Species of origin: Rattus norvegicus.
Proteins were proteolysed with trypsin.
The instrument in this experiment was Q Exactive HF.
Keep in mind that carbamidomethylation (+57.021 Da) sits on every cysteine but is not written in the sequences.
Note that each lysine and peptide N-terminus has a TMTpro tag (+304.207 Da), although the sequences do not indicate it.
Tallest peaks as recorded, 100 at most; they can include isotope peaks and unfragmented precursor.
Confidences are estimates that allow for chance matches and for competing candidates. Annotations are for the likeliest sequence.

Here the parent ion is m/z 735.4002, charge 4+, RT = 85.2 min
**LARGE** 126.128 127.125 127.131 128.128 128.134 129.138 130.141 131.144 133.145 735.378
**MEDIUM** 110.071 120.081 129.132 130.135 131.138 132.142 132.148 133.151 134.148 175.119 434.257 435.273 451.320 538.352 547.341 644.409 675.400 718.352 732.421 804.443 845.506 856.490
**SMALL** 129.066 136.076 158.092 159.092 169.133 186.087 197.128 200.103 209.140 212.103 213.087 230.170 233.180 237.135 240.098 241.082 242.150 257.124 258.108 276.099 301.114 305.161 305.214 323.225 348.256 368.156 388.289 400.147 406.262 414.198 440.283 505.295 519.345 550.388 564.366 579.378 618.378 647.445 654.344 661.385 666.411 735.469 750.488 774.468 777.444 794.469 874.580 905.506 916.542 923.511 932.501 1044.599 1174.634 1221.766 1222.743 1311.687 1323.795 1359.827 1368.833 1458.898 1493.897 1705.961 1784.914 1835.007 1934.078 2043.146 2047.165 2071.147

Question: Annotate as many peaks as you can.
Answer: 451.320 y1 +K; 538.352 y2 +S; 666.411 y3 +Q; 794.469 y4 +Q; 923.511 y5 +E; 434.257 b1 +E; 505.295 b2 +A; 618.378 b3 +L; 732.421 b4 +N; 845.506 b5 +L; 916.542 b6 +A; 1044.599 b7 +Q; 777.444 y4-NH3; 905.506 y5-H2O; 406.262 a1; 305.214 cleaved tag; 126.128 reporter ion; 127.125 reporter ion; 127.131 reporter ion; 128.128 reporter ion; 128.134 reporter ion; 129.132 reporter ion; 129.138 reporter ion; 130.135 reporter ion; 130.141 reporter ion; 131.138 reporter ion; 131.144 reporter ion; 132.142 reporter ion; 132.148 reporter ion; 133.145 reporter ion; 133.151 reporter ion; 134.148 reporter ion

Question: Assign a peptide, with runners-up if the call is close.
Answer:
  EALNLAQMQEQTLQLEQQSK (99%)

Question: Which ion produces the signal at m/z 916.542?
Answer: What appears at m/z 916.542 is b6, namely the first 6 residues (EALNLA), charge 1+.

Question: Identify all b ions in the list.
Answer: b1, b2, b3, b4, b5, b6 and b7.